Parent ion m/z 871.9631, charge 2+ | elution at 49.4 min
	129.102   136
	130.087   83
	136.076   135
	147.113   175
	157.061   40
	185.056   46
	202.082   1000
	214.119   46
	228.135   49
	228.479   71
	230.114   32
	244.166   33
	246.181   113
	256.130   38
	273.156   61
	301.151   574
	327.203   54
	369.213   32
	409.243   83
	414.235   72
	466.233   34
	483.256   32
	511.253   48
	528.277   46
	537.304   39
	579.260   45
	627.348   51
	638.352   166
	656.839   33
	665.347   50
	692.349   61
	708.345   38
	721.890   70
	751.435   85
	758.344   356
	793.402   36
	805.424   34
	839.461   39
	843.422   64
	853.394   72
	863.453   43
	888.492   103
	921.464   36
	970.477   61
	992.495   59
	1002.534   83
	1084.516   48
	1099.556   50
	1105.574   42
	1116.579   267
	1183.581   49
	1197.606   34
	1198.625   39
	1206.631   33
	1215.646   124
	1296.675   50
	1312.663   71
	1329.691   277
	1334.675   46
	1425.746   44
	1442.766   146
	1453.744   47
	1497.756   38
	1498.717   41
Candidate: SNVLNVNNHITQYVK
Assignment confidence: very strong
Modified residues: none
Monoisotopic mass: 1741.9111 Da
Mass error: +0.3 ppm
Share of listed intensity explained: 77%
Bonds covered: 13 of 14
From protein: Kinesin-like protein KIF18A (KIF18A, Q8NI77)
Location: 361-375
Neutral mass: 1741.912 Da
Order taken from the database: S1-N2
Ion assignments:
- 129.102: y1-H2O
- 130.087: y1-NH3
- 136.076: Imm-Y
- 147.113: y1
- 185.056: b2-NH3
- 202.082: b2
- 214.119: NV internal
- 228.135: LN internal
- 230.114: TQ internal
- 246.181: y2
- 273.156: a3
- 301.151: b3
- 327.203: NVL internal
- 409.243: y3
- 414.235: b4
- 511.253: b5-NH3
- 528.277: b5
- 537.304: y4
- 627.348: b6
- 638.352: y5
- 656.839: y11-NH3(2+)
- 665.347: y11(2+)
- 721.890: y12(2+)
- 751.435: y6
- 863.453: parent-NH3(2+)
- 888.492: y7
- 992.495: b9
- 1002.534: y8
- 1099.556: y9-NH3
- 1105.574: b10
- 1116.579: y9
- 1198.625: y10-NH3
- 1206.631: b11
- 1215.646: y10
- 1312.663: y11-NH3
- 1329.691: y11
- 1334.675: b12
- 1425.746: y12-NH3
- 1442.766: y12
- 1497.756: b13

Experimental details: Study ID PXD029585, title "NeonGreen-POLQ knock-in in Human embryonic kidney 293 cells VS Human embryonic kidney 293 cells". Sample from Homo sapiens. Experimental condition: strain: HEK-293T; material: nuclear extract; extract: mNeonGreen-Trap immunoprecipitation. The peptides result from digestion with trypsin. Data were collected with HCD fragmentation on Orbitrap Exploris 480.